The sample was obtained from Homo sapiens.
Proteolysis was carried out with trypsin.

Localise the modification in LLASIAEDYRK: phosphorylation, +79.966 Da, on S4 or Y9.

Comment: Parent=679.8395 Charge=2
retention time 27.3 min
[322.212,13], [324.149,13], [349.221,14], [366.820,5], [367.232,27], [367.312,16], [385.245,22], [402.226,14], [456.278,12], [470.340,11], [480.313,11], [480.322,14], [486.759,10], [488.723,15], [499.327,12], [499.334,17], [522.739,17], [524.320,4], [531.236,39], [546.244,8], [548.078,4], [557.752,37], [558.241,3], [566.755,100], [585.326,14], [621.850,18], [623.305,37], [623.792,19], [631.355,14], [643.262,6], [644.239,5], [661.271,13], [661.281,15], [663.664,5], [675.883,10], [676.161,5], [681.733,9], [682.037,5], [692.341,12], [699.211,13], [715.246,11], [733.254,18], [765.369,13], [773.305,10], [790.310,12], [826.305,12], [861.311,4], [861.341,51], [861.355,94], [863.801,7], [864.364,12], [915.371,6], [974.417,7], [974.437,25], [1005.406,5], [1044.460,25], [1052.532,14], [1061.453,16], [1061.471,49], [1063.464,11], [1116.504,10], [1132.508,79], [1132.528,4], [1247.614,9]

b4 at 385.245, y6 at 861.355 and y7 at 974.437 can be matched with the modification on Y9, but not with it on S4. LLASIAEDY(ph)RK, with Y9 as the site.

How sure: 99%
Annotated peaks:
367.232,b4-H2O
385.245,b4
480.322,b5-H2O
531.236,y8^2
546.244,y3
557.752,y9-H2O^2
558.241,y9-NH3^2
566.755,y9^2
623.305,y10^2
643.262,y4-H2O
644.239,y4-NH3
661.271,y4
790.310,y5
861.355,y6
974.437,y7
1061.471,y8
1132.508,y9